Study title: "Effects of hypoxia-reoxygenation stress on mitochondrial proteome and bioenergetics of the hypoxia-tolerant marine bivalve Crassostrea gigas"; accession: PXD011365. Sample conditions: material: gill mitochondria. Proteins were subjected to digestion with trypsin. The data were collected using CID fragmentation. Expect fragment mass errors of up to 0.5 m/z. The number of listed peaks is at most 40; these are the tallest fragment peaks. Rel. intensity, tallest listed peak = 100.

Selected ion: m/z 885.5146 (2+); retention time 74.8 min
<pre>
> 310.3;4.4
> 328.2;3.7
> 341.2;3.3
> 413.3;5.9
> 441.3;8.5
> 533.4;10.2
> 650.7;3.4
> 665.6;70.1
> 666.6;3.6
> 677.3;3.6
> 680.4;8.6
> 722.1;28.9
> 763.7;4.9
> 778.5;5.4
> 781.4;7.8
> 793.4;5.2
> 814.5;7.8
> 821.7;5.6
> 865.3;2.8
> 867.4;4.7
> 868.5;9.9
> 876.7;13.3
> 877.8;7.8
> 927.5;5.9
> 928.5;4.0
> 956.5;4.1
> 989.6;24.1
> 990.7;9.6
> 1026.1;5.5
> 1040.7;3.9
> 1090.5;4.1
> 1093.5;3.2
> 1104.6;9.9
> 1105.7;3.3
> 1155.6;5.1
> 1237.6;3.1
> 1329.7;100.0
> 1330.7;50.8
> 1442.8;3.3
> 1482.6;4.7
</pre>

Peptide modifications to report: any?
The answer is no.

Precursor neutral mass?
Subtract 1.00728 from the m/z and multiply the result by 2: 1769.015 Da.

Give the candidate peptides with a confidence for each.
LTILPQDPVLFSGTLR (prob. 0.99)

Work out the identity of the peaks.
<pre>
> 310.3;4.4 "b3-H2O"
> 328.2;3.7 "b3"
> 341.2;3.3 "?"
> 413.3;5.9 "a4"
> 441.3;8.5 "b4"
> 533.4;10.2 "y5"
> 650.7;3.4 "?"
> 665.6;70.1 "y12²⁺"
> 666.6;3.6 "?"
> 677.3;3.6 "?"
> 680.4;8.6 "y6"
> 722.1;28.9 "y13²⁺"
> 763.7;4.9 "?"
> 778.5;5.4 "y14²⁺"
> 781.4;7.8 "b7"
> 793.4;5.2 "y7"
> 814.5;7.8 "?"
> 821.7;5.6 "?"
> 865.3;2.8 "?"
> 867.4;4.7 "?"
> 868.5;9.9 "?"
> 876.7;13.3 "precursor-H2O²⁺"
> 877.8;7.8 "?"
> 927.5;5.9 "?"
> 928.5;4.0 "?"
> 956.5;4.1 "?"
> 989.6;24.1 "y9"
> 990.7;9.6 "y9+i"
> 1026.1;5.5 "?"
> 1040.7;3.9 "?"
> 1090.5;4.1 "?"
> 1093.5;3.2 "?"
> 1104.6;9.9 "y10"
> 1105.7;3.3 "y10+i"
> 1155.6;5.1 "?"
> 1237.6;3.1 "b11"
> 1329.7;100.0 "y12"
> 1330.7;50.8 "y12+i"
> 1442.8;3.3 "y13"
> 1482.6;4.7 "?"
</pre>

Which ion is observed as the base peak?
The signal at m/z 1329.7 is annotated y12: the last 12 residues (PQDPVLFSGTLR), charge 1+.

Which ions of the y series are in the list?
y5, y6, y7, y9, y10, y12, y13 and y14.